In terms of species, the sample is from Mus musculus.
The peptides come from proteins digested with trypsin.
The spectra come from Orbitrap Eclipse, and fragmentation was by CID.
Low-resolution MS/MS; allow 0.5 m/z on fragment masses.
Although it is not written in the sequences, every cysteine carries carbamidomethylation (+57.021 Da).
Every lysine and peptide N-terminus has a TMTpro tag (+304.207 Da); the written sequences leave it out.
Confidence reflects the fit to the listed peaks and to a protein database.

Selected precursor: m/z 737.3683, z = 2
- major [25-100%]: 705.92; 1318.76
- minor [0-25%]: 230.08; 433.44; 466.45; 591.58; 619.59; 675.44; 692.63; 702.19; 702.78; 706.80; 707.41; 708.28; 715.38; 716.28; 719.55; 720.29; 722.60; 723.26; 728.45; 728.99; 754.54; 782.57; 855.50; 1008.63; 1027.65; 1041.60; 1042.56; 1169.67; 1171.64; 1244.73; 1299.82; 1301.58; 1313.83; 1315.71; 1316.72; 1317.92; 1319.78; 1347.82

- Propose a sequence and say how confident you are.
  #1 QGEYPEYQR, 99%

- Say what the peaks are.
  782.57,b4
1008.63,b6
1041.60,y8
619.59,b3
855.50,y6
692.63,y5
466.45,y3
433.44,b1
1299.82,b8
728.45,parent-H2O++
1171.64,b7
675.44,y5-NH3
1042.56,y8 13C
754.54,a4
591.58,a3